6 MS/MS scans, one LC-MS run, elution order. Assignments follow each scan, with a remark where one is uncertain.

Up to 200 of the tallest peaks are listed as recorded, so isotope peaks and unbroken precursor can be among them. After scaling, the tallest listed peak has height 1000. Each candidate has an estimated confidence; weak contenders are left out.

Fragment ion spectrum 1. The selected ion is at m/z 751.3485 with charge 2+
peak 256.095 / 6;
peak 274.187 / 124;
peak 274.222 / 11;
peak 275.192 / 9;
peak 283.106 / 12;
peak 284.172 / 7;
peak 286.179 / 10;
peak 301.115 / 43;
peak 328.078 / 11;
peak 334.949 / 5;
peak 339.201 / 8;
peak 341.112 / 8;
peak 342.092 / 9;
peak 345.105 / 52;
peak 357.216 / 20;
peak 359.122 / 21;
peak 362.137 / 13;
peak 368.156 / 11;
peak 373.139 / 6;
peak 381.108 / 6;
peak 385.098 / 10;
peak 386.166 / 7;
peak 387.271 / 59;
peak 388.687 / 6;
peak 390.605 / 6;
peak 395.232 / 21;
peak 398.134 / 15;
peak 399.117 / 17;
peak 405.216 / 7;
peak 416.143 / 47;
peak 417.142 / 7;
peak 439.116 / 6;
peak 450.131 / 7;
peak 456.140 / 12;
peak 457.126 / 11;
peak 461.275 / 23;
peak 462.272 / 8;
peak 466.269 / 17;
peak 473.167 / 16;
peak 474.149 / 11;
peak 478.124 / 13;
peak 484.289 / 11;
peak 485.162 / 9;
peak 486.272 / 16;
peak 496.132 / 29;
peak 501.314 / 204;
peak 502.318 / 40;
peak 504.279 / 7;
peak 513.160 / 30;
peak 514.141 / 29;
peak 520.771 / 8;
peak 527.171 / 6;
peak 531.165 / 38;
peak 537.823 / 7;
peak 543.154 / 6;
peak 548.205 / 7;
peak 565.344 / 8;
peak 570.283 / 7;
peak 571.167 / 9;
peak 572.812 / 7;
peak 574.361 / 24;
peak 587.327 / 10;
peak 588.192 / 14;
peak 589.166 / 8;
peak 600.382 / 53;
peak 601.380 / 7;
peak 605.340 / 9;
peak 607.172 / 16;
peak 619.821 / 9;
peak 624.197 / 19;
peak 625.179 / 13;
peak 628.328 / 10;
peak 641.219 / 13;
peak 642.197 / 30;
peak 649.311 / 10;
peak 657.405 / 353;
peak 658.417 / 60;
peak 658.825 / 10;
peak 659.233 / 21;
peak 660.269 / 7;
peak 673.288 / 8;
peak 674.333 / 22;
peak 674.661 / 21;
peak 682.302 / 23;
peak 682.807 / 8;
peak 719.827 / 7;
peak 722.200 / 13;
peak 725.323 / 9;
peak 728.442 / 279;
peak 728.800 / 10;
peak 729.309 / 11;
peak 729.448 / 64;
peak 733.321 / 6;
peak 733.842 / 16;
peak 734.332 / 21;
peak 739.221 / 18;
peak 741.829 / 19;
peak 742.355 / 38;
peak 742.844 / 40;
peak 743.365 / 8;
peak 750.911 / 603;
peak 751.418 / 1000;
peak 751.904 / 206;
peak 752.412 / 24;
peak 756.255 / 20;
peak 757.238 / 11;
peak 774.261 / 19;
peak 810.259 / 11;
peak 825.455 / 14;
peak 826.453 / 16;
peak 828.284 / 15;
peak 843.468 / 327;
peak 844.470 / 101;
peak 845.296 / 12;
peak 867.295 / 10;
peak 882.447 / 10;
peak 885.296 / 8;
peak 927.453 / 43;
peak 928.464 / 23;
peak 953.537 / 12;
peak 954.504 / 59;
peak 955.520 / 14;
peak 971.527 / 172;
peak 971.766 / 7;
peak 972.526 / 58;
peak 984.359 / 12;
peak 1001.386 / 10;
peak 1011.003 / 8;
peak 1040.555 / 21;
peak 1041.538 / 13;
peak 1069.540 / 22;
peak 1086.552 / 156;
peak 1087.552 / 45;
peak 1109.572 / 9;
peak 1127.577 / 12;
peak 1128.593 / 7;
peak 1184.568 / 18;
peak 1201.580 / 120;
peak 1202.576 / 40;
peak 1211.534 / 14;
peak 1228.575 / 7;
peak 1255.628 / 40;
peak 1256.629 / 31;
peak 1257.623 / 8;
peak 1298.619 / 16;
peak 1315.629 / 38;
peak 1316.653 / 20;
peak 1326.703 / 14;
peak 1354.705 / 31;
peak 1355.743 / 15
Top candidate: unidentified
Precursor neutral mass: 1500.682 Da

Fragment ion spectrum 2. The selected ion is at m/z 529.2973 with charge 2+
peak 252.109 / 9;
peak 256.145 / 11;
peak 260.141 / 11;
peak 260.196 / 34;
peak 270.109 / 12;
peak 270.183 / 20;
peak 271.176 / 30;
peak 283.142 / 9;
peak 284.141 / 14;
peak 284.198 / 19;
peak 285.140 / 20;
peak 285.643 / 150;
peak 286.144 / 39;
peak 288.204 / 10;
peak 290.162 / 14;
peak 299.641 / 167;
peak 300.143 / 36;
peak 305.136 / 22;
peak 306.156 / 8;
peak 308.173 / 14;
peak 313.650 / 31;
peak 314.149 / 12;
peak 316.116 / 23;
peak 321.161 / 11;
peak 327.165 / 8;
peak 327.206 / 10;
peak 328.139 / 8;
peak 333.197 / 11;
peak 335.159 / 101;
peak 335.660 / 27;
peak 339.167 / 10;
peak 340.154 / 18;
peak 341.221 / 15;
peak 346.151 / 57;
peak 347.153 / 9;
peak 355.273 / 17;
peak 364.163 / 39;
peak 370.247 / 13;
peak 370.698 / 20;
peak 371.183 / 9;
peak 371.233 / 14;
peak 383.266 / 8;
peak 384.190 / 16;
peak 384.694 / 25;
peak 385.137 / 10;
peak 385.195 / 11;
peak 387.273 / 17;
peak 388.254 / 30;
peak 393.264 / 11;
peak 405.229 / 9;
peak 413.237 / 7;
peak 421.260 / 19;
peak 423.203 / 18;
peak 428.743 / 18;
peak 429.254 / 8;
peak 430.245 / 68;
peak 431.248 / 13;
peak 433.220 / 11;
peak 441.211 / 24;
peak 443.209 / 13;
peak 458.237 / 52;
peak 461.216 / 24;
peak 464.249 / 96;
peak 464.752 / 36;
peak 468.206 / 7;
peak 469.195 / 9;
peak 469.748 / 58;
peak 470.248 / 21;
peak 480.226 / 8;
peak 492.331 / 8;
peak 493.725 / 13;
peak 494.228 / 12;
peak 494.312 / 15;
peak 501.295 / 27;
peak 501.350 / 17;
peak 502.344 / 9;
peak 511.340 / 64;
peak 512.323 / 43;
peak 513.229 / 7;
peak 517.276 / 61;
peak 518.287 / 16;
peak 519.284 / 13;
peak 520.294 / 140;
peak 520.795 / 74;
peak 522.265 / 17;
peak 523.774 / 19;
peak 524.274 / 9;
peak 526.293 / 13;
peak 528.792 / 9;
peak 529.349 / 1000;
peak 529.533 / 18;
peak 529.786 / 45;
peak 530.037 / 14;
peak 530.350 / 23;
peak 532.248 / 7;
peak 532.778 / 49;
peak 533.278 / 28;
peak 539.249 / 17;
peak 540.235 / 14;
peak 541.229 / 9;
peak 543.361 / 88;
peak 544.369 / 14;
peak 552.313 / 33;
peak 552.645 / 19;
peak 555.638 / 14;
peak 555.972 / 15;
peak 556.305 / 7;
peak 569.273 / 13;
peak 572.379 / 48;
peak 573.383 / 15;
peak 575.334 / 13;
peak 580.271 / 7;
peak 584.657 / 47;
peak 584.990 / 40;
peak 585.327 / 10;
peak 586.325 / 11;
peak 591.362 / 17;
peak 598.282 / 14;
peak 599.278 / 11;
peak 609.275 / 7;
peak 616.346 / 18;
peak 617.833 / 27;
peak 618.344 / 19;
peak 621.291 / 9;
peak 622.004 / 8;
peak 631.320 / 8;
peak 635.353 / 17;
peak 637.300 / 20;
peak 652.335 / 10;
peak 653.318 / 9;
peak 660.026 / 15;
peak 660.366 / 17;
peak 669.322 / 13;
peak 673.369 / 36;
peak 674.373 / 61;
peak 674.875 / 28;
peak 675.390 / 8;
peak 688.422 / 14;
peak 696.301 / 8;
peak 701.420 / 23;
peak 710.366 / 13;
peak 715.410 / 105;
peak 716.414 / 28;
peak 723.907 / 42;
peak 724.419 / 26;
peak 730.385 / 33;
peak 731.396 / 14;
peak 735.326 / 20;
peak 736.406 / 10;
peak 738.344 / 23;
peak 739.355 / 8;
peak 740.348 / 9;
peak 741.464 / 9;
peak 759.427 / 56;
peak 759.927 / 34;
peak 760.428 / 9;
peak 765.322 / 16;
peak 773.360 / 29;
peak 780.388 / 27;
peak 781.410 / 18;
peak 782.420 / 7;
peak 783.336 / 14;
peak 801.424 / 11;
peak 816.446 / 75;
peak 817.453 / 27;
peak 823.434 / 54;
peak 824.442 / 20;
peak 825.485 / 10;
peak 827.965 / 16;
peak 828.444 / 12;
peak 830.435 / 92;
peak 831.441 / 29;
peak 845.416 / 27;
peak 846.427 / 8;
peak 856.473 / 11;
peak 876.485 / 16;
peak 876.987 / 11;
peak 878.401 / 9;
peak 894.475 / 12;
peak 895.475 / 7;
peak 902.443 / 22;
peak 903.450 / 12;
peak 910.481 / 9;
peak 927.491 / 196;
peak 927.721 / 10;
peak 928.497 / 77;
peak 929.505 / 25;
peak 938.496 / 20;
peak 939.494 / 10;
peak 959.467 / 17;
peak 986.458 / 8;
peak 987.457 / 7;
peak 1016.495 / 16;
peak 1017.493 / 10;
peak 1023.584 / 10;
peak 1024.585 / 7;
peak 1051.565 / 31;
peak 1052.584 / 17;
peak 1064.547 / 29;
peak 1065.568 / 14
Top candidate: QLDEAIQLK, fair, 80%; else other, speculative, 20%
Precursor neutral mass: 1056.580 Da
Explained peaks:
  260.196 y2
  339.167 b3-18
  340.154 b3-17
  370.247 y3-18
  371.233 y3-17
  388.254 y3
  468.206 b4-18
  469.195 b4-17
  520.294 precursor-18^2
  520.795 precursor-18^2 iso1
  539.249 b5-18
  540.235 b5-17
  572.379 y5
  573.383 y5 iso1
  652.335 b6-18
  653.318 b6-17
  701.420 y6
  780.388 b7-18
  816.446 y7
  817.453 y7 iso1
Another precursor seems to contribute: HPEPHAVLGIHPDGDGVVIR [z=4] - y2 288.204, b3 364.163, y3 387.273, b4 461.216, y5 543.361, y7 715.410, y8 830.435, y9 927.491, b10 1051.565, y10 1064.547

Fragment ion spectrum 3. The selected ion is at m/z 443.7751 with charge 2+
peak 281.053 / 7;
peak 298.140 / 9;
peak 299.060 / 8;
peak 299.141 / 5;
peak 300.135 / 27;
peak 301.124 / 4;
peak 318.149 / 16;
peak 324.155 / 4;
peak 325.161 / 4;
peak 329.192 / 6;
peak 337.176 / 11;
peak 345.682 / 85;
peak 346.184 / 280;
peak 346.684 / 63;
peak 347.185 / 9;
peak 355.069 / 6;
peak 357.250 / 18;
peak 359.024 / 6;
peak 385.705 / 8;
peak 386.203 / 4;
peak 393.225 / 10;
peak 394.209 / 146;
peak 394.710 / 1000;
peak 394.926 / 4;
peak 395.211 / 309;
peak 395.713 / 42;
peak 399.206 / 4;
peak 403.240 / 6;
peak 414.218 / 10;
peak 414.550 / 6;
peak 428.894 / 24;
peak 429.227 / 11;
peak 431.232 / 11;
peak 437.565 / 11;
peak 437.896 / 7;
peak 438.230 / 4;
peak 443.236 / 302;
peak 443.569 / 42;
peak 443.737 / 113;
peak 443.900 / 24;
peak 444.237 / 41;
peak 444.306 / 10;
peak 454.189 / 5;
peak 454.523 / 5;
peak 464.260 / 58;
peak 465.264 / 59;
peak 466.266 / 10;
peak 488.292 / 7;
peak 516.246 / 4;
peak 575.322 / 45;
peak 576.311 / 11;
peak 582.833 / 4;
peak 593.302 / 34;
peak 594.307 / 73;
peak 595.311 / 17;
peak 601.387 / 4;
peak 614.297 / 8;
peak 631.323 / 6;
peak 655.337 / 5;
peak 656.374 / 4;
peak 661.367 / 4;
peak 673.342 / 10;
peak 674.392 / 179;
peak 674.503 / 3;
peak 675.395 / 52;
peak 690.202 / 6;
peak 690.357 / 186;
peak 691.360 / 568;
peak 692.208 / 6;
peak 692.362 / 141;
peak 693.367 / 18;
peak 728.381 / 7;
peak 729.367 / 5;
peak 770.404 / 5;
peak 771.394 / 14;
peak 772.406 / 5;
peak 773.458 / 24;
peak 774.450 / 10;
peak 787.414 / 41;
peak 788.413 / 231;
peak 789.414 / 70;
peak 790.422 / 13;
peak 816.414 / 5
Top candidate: LVVSMLPK, good, 85%; else other, speculative, 15%
Molecular formula: C41H75N9O10S
Precursor neutral mass: 885.536 Da
Explained peaks:
  329.192 y6-17^2
  357.250 y3
  488.292 y4
  575.322 y5
  656.374 y6-18
  674.392 y6
  675.395 y6 iso1
  773.458 y7

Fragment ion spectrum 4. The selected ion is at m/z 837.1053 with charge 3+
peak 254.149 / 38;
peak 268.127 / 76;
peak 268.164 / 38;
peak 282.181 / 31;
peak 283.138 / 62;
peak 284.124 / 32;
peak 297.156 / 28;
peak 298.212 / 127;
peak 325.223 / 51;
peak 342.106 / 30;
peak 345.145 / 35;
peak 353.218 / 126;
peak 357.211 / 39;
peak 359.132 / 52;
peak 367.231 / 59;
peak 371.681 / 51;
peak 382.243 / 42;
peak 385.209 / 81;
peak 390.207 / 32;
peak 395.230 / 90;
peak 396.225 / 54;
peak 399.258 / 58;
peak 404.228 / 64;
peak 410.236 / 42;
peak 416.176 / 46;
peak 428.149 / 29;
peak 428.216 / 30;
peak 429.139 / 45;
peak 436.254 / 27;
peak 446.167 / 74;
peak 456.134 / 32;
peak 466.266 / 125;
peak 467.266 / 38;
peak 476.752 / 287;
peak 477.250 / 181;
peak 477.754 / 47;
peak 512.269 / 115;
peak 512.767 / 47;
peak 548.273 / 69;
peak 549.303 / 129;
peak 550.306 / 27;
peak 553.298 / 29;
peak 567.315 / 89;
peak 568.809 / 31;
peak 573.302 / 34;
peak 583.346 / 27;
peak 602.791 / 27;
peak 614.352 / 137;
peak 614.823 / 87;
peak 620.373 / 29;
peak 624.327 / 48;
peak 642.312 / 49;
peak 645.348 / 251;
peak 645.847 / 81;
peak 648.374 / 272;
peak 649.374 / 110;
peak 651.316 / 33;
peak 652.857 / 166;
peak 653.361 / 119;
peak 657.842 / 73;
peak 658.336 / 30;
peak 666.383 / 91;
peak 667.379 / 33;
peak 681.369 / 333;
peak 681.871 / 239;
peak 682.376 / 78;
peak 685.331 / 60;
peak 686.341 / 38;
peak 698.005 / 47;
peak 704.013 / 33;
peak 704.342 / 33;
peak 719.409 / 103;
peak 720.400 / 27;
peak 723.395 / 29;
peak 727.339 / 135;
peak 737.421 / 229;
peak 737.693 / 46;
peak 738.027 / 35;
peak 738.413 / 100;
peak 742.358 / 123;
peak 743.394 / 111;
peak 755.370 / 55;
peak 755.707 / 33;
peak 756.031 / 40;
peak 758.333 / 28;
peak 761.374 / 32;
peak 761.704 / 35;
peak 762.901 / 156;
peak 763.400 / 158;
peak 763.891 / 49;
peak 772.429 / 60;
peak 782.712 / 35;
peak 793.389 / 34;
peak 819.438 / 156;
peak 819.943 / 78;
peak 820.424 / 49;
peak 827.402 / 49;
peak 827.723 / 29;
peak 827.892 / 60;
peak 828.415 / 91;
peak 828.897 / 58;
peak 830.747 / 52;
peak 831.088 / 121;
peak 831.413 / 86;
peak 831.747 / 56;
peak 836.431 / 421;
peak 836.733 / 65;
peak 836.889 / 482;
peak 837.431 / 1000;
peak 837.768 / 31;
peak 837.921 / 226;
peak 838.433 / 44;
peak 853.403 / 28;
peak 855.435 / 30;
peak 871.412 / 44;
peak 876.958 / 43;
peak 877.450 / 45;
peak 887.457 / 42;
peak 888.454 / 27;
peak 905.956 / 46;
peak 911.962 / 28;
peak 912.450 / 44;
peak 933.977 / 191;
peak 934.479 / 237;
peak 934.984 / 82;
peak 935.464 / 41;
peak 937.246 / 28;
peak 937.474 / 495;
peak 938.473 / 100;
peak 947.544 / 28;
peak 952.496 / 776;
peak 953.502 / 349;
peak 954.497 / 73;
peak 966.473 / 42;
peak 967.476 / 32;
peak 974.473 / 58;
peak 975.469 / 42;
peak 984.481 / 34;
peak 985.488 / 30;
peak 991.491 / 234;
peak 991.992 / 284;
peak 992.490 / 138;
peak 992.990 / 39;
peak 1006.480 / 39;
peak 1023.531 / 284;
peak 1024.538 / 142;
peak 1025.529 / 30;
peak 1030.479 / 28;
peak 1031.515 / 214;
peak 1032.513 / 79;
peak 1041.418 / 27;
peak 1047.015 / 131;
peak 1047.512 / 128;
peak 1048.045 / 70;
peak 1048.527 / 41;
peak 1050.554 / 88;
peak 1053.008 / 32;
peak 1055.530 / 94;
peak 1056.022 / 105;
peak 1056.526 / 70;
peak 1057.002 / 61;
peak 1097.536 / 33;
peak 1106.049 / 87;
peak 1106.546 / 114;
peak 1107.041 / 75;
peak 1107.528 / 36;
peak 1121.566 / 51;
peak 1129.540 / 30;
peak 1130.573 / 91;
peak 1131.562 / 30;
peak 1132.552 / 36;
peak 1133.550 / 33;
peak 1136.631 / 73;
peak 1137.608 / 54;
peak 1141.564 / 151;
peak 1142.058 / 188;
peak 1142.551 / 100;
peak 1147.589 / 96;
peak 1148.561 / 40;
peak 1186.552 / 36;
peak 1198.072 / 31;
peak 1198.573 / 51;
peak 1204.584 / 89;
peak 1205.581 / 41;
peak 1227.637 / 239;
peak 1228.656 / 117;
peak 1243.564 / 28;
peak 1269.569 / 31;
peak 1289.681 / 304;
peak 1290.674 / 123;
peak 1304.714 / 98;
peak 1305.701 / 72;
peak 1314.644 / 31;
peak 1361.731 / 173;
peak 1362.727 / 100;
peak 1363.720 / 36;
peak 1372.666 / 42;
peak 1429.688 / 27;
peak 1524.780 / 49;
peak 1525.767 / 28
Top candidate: unknown
Precursor neutral mass: 2508.294 Da
Some peaks fit a peptide that may have been co-isolated: WGDSPVGSDGTPLWAK [z=2] - b3 359.132, y3 404.228, b4 446.167, y8 887.457, y10 1031.515, y12 1227.637, b13 1269.569, y14 1429.688

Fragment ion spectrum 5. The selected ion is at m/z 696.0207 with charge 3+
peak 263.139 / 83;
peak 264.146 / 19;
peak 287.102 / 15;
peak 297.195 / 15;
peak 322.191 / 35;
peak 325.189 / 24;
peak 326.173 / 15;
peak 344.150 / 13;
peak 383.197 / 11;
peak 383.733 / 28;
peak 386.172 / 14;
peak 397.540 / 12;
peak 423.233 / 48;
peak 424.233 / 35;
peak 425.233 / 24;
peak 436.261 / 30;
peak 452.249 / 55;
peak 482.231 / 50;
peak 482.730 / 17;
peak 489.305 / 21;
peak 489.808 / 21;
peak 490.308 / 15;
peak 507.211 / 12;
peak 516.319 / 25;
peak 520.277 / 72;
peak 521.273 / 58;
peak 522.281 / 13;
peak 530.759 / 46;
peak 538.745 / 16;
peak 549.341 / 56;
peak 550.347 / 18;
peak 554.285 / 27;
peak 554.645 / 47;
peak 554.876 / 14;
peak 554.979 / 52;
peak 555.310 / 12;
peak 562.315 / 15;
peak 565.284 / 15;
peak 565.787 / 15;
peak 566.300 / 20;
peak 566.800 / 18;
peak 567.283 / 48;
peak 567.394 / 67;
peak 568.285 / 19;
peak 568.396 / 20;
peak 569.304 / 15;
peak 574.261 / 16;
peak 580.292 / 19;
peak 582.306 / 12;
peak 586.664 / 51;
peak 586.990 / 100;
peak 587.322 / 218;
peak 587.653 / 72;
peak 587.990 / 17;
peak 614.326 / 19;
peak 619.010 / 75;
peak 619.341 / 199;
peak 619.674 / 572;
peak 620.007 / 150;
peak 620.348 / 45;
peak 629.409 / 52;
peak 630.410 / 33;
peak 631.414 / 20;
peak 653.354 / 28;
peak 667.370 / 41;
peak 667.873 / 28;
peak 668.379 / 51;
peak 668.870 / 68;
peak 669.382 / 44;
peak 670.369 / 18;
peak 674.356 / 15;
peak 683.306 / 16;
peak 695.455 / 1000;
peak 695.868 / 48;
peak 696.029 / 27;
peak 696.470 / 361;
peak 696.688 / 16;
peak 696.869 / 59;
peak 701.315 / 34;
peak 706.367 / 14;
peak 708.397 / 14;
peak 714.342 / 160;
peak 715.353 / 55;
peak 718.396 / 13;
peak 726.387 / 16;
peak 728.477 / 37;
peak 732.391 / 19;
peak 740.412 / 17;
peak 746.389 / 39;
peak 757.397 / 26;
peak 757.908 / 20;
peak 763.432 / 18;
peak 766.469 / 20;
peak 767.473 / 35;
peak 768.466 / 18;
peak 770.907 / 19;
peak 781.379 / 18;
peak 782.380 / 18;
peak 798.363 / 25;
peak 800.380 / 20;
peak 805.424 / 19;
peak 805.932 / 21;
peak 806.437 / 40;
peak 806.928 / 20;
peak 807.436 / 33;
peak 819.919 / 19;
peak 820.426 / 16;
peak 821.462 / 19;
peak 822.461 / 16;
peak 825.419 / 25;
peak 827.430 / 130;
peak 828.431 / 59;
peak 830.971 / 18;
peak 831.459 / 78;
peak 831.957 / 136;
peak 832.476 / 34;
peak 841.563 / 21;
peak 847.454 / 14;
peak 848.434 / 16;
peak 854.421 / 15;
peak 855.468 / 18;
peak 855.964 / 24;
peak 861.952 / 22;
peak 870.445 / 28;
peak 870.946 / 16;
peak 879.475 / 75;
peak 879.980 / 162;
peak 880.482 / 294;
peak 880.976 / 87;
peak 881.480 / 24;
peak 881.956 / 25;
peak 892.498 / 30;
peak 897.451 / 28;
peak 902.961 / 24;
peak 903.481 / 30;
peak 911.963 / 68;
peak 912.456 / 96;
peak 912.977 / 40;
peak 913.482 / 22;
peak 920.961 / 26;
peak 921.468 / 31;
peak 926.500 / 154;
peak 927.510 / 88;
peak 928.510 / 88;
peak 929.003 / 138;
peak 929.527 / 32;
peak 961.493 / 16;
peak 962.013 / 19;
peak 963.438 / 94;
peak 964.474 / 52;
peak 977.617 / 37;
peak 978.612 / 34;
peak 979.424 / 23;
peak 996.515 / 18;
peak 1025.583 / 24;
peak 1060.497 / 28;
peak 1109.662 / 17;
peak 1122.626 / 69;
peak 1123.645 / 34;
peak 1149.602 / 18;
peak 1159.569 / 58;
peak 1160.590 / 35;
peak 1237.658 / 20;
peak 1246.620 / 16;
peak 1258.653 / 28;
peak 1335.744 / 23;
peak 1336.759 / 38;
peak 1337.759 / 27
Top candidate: unassigned
Precursor neutral mass: 2085.040 Da

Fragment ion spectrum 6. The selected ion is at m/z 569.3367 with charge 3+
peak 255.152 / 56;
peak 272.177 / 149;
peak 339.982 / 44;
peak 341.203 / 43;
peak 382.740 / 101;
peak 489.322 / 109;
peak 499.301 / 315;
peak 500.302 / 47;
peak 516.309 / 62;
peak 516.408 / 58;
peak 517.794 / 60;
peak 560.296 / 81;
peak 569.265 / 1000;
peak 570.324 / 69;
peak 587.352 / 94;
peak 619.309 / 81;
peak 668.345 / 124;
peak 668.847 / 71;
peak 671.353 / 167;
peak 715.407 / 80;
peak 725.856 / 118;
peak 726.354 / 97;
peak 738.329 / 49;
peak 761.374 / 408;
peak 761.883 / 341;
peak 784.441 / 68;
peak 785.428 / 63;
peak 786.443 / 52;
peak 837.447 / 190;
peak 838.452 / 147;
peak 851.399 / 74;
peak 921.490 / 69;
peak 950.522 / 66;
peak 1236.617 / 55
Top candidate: GVPLLAAVQAAQALVER, good, 90%
Molecular formula: C76H132N22O22
Precursor neutral mass: 1704.988 Da
Explained peaks:
  516.309 y4
  587.352 y5
  715.407 y6
  786.443 y7

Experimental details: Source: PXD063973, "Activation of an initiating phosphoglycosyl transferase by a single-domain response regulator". This sample is of Myxococcus xanthus DK 1622 origin. Recorded for this sample: strain: DK1622 background; material: cells. The protease used was trypsin. MS2 spectra: HCD, acquired on Orbitrap Exploris 480.